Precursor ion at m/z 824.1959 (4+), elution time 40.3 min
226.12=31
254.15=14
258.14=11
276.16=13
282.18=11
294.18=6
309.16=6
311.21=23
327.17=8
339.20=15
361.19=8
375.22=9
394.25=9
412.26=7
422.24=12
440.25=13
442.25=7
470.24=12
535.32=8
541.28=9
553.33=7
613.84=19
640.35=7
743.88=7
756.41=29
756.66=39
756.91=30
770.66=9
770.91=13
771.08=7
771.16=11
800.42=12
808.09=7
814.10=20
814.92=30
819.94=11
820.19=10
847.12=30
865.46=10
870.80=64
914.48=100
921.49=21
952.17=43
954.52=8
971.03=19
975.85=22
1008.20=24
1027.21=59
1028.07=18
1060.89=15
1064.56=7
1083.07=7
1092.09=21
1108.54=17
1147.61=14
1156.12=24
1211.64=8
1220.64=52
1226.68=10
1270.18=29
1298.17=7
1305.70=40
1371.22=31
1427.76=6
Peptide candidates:
1. LTGPALMAVEQELVNKLMEPERLNEIVEK: 99%
Modifications: none; Formula: C144H245N37O46S2; Matched intensity: 83%; Protein: Zinc finger MYM-type protein 1 (ZMYM1, Q5SVZ6); Protein positions: 1106-1134; Species: Homo sapiens; Order not shown by the fragments: E12-L13, N15-K16, M18-E19, E21-I26, E28-K29
Ions assigned: y23+++ at 914.48 | y22+++ at 870.80 | y27+++ at 1027.21 | y20++ at 1220.64 | y24+++ at 952.17 | y22++ at 1305.70 | y26++++ iso1 at 756.66 | y23++ at 1371.22 | int(GPA) at 226.12 | y21+++ at 847.12 | y26++++ iso2 at 756.91 | y26++++ at 756.41 | y21++ at 1270.18 | y19++ at 1156.12 | y26+++ at 1008.20 | y25+++ at 975.85 | y15++ at 921.49 | y18++ at 1092.09 | y20+++ at 814.10 | y10++ at 613.84 | y16++ at 971.03 | y28+++ at 1060.89 | int(GPAL) at 339.20 | b3-H2O at 254.15 | y27++++ iso1 at 770.91 | y2 at 276.16 | b5 at 440.25 | y13++ at 800.42 | b5-H2O at 422.24 | y27++++ iso2 at 771.16 | int(PAL) at 282.18 | parent-NH3++++ at 819.94 | y2-H2O at 258.14 | y10 at 1226.68 | parent-NH3++++ iso1 at 820.19 | y27++++ at 770.66 | y3 at 375.22 | b6-H2O at 535.32 | int(TGPA) at 327.17 | y20-H2O++ at 1211.64 | a5 at 412.26 | y12++ at 743.88 | b6 at 553.33 | y19+++ at 771.08 | b20++ at 1083.07 | y24++ at 1427.76

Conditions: Sample species: Homo sapiens. Conditions of this sample: strain: HEK293T; material: cells; treatment: control immunoprecipitation. Proteolysis was carried out with trypsin. Dissociation method: HCD.